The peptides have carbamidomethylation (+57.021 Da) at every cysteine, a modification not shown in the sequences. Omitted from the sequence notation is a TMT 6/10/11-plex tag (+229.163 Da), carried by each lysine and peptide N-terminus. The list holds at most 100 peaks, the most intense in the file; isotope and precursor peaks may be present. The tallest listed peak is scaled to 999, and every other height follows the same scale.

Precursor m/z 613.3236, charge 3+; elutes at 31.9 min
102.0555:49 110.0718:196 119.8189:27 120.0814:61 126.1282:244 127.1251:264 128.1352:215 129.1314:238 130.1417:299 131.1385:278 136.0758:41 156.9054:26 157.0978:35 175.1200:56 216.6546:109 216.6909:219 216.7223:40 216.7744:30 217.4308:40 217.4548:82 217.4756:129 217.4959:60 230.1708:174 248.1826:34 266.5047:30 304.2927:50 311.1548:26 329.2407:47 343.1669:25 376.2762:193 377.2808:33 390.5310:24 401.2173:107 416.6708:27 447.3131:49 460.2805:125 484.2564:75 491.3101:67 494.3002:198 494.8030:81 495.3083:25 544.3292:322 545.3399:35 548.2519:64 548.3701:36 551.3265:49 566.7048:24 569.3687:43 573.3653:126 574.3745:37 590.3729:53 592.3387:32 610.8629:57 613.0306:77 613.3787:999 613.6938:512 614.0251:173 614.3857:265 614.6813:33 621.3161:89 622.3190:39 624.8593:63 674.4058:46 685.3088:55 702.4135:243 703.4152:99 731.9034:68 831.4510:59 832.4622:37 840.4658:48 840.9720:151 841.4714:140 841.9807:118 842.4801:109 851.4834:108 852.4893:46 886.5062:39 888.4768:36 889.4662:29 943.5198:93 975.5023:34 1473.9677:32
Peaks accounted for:
175.1200	y1+ +R
401.2173	y3+ +PE
548.2519	y4+ +M[Oxidation]
685.3088	y5+ +H
329.2407	b1+ +V
460.2805	b2+ +M
573.3653	b3+ +I
702.4135	b4+ +E
886.5062	b6+ +PS
943.5198	b7+ +G
484.2564	y4-CH4SO+
621.3161	y5-CH4SO+
831.4510	y7-CH4SO+
888.4768	y8-CH4SO+
975.5023	y9-CH4SO+
102.0555	imm(E)
110.0718	imm(H)
230.1708	intact tag
126.1282	reporter ion
127.1251	reporter ion
128.1352	reporter ion
129.1314	reporter ion
130.1417	reporter ion
131.1385	reporter ion
622.3190	y5-CH4SO+ isotope
703.4152	b4+ isotope
Candidates: {"VMIEPSGPIHM[Oxidation]PER": "high"}
PTMs: oxidation on M11 | Bond coverage: 10 of 13 | Species: Rattus norvegicus | Residues whose order the peaks leave open: P5-S6, P8-I9, P12-E13

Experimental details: The sample derives from Rattus norvegicus. Sample conditions: material: adenohypophysis; multiplexed conditions: negative control and GnRH (gonadorelin) treated. Protease: trypsin. Spectra from Q Exactive HF, fragmentation method HCD.